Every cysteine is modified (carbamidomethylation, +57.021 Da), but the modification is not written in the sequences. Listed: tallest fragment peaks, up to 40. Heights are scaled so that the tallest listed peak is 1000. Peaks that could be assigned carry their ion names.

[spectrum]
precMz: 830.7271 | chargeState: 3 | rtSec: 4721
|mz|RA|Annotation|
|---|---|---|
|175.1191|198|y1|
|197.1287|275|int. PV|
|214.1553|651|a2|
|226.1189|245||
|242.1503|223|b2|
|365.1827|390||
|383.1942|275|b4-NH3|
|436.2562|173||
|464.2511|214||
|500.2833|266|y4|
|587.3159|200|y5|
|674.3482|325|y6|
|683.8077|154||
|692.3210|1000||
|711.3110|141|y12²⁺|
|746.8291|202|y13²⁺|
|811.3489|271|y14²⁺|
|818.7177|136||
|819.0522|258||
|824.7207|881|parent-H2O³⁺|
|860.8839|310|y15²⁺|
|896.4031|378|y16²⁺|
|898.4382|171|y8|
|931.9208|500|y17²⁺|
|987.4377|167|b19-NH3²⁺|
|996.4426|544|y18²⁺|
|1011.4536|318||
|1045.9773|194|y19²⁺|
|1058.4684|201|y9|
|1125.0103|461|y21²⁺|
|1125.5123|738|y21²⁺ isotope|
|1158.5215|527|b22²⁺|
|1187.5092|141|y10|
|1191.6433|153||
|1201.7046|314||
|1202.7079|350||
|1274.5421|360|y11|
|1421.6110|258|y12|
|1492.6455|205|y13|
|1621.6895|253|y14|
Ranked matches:
1) QIGTVEAAVEAFSECSHSSPVER	99%
PTMs: only the fixed ones
Elemental formula: C104H164N30O39S
Precursor mass error: +4.1 ppm
Bond coverage: 17 of 22
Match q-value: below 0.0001
Protein's organism: Cricetulus griseus
Neutral mass: 2489.159 Da

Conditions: Sample: Cricetulus griseus. Cells treated briefly with cycloheximide, pelleted, RIPA lysis with sonication, semi-automated SP3 tryptic digestion; nano-LC C18 (50 cm PepMap) 140 min gradient, Orbitrap Eclipse positive-mode DDA with HCD, Orbitrap MS2. Sample conditions: strain: CHO-K1GS (non-antibody producing); material: cell pellet; medium: CD FortiCHO with 4 mM L-glutamine; treatment: cycloheximide before harvest; dose: 100 µg/ml for 5 min; time: 96 h (exponential phase). Protein cleavage by trypsin. MS/MS on Orbitrap Eclipse, fragmentation by HCD.